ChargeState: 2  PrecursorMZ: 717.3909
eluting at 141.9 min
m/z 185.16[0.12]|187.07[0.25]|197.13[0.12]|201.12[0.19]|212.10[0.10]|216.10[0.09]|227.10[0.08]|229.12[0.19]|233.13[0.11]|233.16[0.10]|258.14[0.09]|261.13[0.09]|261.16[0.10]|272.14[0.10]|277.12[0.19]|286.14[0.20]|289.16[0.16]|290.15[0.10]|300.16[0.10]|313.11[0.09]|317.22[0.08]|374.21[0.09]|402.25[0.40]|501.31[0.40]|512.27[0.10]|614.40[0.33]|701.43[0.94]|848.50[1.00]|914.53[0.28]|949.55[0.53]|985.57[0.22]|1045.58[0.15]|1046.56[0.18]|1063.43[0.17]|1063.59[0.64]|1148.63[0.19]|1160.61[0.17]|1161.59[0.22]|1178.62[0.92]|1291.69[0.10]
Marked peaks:
ion	m/z
y2 +NR	289.16
y3 +L	402.25
y4 +V	501.31
y5 +L	614.40
y6 +S	701.43
y7 +F	848.50
y8 +T	949.55
y9 +N	1063.59
y10 +D	1178.62
y11 +L	1291.69
y2-NH3	272.14
y9-H2O	1045.58
y9-NH3	1046.56
y10-H2O	1160.61
y10-NH3	1161.59
internal SL	201.12
internal NT	216.10
internal LD	229.12
internal ALD	300.16
First choice: AALDNTFSLVLNR (confidence 99%)
Modifications: none; Monoisotopic mass: 1432.7674 Da; Bonds covered: 10 of 12; Source protein: Copper-sensing transcriptional repressor CsoR (CT2050, Q8KAV1); Position in protein: 46-58

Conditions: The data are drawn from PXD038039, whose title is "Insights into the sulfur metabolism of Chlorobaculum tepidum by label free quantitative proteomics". Species sampled: Chlorobaculum tepidum TLS. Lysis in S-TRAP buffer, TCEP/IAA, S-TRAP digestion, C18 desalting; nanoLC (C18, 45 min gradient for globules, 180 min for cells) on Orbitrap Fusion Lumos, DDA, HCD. Recorded for this sample: material: whole cell lysate; time: 20 hours post incubation. The protease here was trypsin. Fragmentation by HCD.